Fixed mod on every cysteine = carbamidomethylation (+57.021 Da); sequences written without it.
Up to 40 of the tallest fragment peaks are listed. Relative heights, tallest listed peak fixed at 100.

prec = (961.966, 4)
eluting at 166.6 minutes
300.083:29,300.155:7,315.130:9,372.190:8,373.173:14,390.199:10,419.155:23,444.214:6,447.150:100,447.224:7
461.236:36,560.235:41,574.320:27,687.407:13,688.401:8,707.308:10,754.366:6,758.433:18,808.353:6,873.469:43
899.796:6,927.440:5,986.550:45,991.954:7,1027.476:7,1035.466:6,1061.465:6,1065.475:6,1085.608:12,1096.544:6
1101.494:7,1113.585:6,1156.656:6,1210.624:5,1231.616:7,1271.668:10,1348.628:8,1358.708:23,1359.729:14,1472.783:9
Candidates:
1) SN[Ammonia-loss]DFLFTSESVSEGHPDKVADQISDAVLDAILAQDK (prob. 40%)
2) none of these (prob. 60%)
Neutral mass: 3843.835 Da
Fragment assignments:
  390.199 y3
  461.236 y4
  574.320 y5
  687.407 y6
  758.433 y7
  873.469 y8
  986.550 y9
  1085.608 y10
  1156.656 y11
  1271.668 y12
  1358.708 y13
  300.083 b3
  447.150 b4
  560.235 b5
  707.308 b6
  808.353 b7
  372.190 y3-18
  373.173 y3-17
  444.214 y4-17
  419.155 a4
  300.155 LDA internal
  315.130 ADQ internal

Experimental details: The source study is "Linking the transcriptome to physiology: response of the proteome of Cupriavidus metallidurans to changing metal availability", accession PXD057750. organism=Cupriavidus metallidurans CH34. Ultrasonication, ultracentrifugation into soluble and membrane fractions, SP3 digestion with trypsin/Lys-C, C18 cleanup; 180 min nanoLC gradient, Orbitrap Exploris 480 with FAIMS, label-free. Sample conditions: medium: Tris-buffered mineral salt medium with sodium gluconate. Digestion: trypsin. Instrument: Orbitrap Exploris 480 (fragmentation by HCD).